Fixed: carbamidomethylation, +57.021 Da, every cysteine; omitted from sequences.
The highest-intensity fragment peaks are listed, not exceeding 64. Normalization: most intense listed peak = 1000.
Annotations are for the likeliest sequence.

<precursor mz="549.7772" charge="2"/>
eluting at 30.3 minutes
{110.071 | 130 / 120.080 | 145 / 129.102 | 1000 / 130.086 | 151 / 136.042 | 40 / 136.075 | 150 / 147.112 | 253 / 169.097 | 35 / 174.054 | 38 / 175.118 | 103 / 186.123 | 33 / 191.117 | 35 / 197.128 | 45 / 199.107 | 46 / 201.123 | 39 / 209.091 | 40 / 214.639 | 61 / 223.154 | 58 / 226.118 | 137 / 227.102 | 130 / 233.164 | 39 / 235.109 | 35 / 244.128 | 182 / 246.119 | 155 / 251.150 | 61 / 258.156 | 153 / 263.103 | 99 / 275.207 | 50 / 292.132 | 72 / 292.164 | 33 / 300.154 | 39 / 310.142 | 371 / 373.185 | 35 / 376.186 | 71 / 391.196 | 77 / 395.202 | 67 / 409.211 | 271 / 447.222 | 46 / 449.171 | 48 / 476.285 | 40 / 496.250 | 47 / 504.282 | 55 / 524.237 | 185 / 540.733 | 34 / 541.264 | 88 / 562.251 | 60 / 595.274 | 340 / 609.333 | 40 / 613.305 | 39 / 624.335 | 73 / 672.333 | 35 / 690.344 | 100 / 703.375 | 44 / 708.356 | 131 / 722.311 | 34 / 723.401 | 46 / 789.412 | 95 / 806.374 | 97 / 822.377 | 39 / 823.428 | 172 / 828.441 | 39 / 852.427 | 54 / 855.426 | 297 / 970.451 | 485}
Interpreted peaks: imm(F) at 120.080 | y1-H2O at 129.102 | y1-NH3 at 130.086 | y1 at 147.112 | b2-H2O at 226.118 | b2-NH3 at 227.102 | int DF-CO at 235.109 | b2 at 244.128 | int DF at 263.103 | y2-H2O at 292.132 | int LAD at 300.154 | y2 at 310.142 | b3-H2O at 373.185 | int DFL at 376.186 | b3 at 391.196 | y3 at 409.211 | int DFLA at 447.222 | int ADVM[Dioxidation] at 449.171 | a4 at 476.285 | b4 at 504.282 | y4 at 524.237 | precursor-NH3 2+ at 541.264 | y5 at 595.274 | b6-H2O at 672.333 | b6 at 690.344 | y6 at 708.356 | b7 at 789.412 | y7 at 855.426 | y8 at 970.451
Putative IDs:
  KDFLADVM[Dioxidation]K, 90%
PTMs: dioxidation on M8; Molecular formula: C48H79N11O16S; Mass error: -2.6 ppm; Matched intensity: 69%; Backbone bonds with an ion: 8 of 8; Source protein: Porin (Fjoh_1779, A5FJ03)

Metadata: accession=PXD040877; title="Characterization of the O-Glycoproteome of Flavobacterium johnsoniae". The sample was obtained from Flavobacterium johnsoniae UW101. Sample details: strain: UW101; extract: SDS-PAGE gel bands, trypsin digest. Protease for the digest: trypsin. The experiment used Orbitrap Fusion Lumos as its mass spectrometer.